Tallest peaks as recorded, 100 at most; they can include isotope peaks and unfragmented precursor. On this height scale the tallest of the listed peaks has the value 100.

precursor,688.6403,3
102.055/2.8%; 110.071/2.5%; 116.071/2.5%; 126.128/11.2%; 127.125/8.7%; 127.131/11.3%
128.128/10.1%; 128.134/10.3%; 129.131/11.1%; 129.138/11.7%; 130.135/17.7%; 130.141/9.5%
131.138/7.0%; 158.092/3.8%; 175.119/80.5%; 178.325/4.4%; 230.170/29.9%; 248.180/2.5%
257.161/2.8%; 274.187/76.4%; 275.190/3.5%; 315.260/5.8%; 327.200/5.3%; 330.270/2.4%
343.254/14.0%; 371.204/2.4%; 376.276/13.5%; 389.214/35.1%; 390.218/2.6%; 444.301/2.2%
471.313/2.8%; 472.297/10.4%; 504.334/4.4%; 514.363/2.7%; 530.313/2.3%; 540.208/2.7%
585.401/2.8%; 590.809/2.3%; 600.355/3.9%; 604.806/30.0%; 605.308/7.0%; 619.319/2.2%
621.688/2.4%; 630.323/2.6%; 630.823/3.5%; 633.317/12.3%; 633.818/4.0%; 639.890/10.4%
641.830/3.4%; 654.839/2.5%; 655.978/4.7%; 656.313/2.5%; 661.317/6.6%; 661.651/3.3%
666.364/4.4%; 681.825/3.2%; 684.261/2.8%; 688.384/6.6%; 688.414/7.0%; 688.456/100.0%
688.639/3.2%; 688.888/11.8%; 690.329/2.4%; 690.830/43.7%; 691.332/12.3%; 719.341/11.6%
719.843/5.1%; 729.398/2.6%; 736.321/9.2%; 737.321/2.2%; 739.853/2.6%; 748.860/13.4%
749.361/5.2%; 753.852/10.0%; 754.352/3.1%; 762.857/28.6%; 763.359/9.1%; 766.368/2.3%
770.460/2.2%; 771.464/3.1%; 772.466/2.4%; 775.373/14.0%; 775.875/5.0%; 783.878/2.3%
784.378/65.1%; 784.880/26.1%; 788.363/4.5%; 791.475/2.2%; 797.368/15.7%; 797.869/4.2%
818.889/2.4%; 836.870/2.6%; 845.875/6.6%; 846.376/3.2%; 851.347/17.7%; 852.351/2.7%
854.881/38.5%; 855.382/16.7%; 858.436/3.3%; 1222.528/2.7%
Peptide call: [+229.1629]-IEC[+45.9877]DDK[+229.1629]GDGSC[+47.9847]DVR [90%]
Mods: a TMT 6/10/11-plex tag on the N-terminus, methylthio (MMTS) blocking on C3, a TMT 6/10/11-plex tag on K6 and trioxidation on C11; Mass error: -1.0 ppm; Explained intensity: 56%; Cleavages seen: 12 of 13; Observed mass: 2062.899 Da; Residues the ladder does not order: C3-D4
Explained peaks:
- 175.119: y1
- 274.187: y2
- 389.214: y3
- 540.208: y4
- 684.261: y6
- 343.254: b1
- 472.297: b2
- 736.321: b4
- 851.347: b5
- 604.806: b6++
- 633.317: b7++
- 690.830: b8++
- 719.341: b9++
- 762.857: b10++
- 158.092: y1-NH3
- 257.161: y2-NH3
- 371.204: y3-H2O
- 681.825: b8-H2O++
- 753.852: b10-H2O++
- 315.260: a1
- 444.301: a2
- 688.639: parent+++
- 530.313: internal DK[+229.1629]G
- 737.321: internal C[+45.9877]DDK[+229.1629]
- 102.055: immonium E
- 230.170: intact tag
- 126.128: tag reporter
- 127.125: tag reporter
- 127.131: tag reporter
- 128.128: tag reporter
- 128.134: tag reporter
- 129.131: tag reporter
- 129.138: tag reporter
- 130.135: tag reporter
- 130.141: tag reporter
- 131.138: tag reporter
- 275.190: y2 isotope
- 390.218: y3 isotope
- 605.308: b6++ isotope
- 633.818: b7++ isotope
- 691.332: b8++ isotope
- 719.843: b9++ isotope
- 754.352: b10-H2O++ isotope
- 763.359: b10++ isotope
- 852.351: b5 isotope

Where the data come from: Sample from Mus musculus. Sample details: strain: C57BL/6J; material: quadriceps muscle; extract: TiO2 phosphopeptide enrichment (acetyl-lysine flow-through); sex: female; mixed groups: young, aged, aged + Corylin, pooled reference. The peptides result from digestion with trypsin. Mass spectrometer: Orbitrap Fusion Lumos.